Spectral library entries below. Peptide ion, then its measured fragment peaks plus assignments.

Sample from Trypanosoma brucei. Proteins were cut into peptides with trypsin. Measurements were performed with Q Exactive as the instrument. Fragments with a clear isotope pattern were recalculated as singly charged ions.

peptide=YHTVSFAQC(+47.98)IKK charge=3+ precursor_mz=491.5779
101.072 95 imm Q
102.056 45
110.072 177 imm H
120.081 999 imm F
129.103 479 y1-18
130.087 102 y1-17
136.076 234 imm Y
147.113 174 y1
173.129 66
175.119 136
191.118 134 FA-28 internal
207.113 100
219.113 73 FA internal
228.135 173
275.208 296 y2
301.130 244 b2
384.167 47 b3-18
388.293 58 y3
402.177 72 b3
467.199 69
483.239 43 b4-18
539.287 190 y4
552.259 46
570.268 170 b5-18
588.278 83 b5
617.310 72
633.310 98
643.331 257
649.334 64
650.320 192 y5-17
667.342 146 y5
699.328 46
707.350 46 a6
717.337 103 b6-18
723.376 51
735.347 76 b6
738.381 187 y6
746.445 81
762.357 197
979.602 45
How sure: very likely, 90%

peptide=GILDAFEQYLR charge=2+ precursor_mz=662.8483
101.071 23 imm Q
102.056 34 imm E
120.081 181 imm F
129.103 55
130.066 32
133.061 199
136.076 87 imm Y
143.118 774 a2
159.092 93
171.113 322 b2
175.119 247 y1
187.072 86 DA internal
197.130 61
201.123 56 LD-28 internal
204.099 29
210.026 57
229.118 202 LD internal
244.092 24
244.166 31
284.197 31 b3
288.204 86 y2
300.155 70 LDA internal
301.188 26
339.165 63
357.176 112
399.226 25 b4
401.219 23
451.266 79 y3
452.252 25 b5-18
579.328 210 y4
588.348 28
708.367 463 y5
724.358 27
734.382 65
778.820 31
855.437 741 y6
926.475 764 y7
1023.479 24
1041.502 999 y8
1154.584 432 y9
How sure: near certain, 99%

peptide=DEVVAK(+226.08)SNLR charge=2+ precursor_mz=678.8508
101.071 33
102.055 58 imm E
110.072 74
120.081 79
129.103 142
130.086 34
136.076 145
143.118 33 VA-28 internal
147.113 55
159.092 39
171.113 42 VA internal
171.149 54 VV-28 internal
175.119 156 y1
183.150 38
187.145 29
199.072 38
199.144 31 VV internal
201.124 40
211.144 32
215.140 32
217.082 196 a2
226.119 30
245.077 704 b2
288.204 29 y2
310.159 166
316.151 37 a3
344.146 388 b3
402.248 54 y3
412.256 36
443.214 51 b4
489.279 334 y4
685.352 35
688.369 49
837.540 45
843.452 392 y5
914.489 999 y6
947.434 29
1013.559 723 y7
1112.633 97 y8
1356.680 63
How sure: very likely, 90%

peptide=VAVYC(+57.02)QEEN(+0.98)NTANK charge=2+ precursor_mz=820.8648
129.102 253 y1-18
136.076 499 imm Y
143.118 240 a2
147.113 124 y1
171.113 999 b2
181.097 134
225.159 178
235.143 123
261.157 328 y2
270.181 669 b3
324.102 155 YC(+57.02) internal
544.401 193
547.281 318 y5
562.364 164
582.978 132
607.874 124
617.259 158
656.024 120
662.313 311 y6
672.253 253
673.102 346
708.404 332
735.180 208
747.984 373
749.130 131
757.409 761
763.069 169
781.332 249
791.353 177 y7
855.325 183
867.310 157
883.844 134
889.434 273
906.465 128
920.394 316 y8
1031.423 280 y9-17
1048.450 192 y9
1208.483 413 b10
1371.551 264 y11
1603.730 234
How sure: very likely, 95%